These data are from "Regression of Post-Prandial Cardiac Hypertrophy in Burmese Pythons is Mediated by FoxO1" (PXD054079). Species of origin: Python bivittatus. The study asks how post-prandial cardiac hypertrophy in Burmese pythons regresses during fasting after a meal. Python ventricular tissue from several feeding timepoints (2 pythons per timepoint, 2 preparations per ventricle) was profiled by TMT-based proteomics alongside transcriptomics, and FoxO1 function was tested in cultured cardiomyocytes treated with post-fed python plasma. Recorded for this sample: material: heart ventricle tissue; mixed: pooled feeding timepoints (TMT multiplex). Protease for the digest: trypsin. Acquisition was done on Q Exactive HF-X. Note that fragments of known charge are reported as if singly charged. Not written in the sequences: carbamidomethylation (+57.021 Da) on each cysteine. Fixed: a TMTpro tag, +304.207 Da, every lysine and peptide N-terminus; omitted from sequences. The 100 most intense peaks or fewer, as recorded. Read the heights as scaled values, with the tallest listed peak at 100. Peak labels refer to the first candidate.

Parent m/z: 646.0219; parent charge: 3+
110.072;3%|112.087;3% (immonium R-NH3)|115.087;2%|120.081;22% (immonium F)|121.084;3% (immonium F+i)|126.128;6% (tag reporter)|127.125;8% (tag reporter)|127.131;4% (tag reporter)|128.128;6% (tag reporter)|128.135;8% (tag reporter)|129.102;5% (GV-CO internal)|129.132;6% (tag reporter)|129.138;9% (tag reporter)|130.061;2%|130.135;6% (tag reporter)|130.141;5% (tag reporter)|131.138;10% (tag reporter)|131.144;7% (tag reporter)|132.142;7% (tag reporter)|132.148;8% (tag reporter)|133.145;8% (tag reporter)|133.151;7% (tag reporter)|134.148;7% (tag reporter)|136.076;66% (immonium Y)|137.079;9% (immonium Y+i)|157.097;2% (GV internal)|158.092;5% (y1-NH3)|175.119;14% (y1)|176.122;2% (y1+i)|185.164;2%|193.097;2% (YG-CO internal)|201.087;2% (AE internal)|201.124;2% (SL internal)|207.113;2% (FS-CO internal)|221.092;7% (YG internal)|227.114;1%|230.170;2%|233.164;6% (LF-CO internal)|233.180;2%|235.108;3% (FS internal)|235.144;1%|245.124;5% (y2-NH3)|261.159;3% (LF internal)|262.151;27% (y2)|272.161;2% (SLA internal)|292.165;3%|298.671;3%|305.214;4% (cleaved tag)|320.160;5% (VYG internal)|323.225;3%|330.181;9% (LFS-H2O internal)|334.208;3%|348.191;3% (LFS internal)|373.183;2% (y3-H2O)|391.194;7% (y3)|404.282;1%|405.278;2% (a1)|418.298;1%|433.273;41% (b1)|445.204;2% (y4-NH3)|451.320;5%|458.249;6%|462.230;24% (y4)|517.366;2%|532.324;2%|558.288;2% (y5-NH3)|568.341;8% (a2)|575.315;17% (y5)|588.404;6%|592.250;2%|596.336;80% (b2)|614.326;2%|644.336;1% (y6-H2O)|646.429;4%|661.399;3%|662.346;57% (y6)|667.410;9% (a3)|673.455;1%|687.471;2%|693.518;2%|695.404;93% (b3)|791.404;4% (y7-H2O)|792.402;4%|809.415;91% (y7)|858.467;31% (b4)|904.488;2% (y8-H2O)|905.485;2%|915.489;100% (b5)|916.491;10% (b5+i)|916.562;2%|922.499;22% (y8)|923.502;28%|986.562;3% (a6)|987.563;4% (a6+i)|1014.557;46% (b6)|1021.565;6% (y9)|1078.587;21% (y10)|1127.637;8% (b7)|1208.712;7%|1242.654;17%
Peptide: QYVYGVLFSLAESR
ID confidence: high
Other contenders: -
Molecular formula: C84[13C]7H139N19[15N]2O25 | Calculated monoisotopic mass: 1935.0427 Da | Precursor mass error: +0.6 ppm | From protein: Constitutive coactivator of PPAR-gamma-like protein 1 isoform X1 (FAM120A, A0A9F3QSX4) | Taxon: Python bivittatus | Residues the ladder does not order: none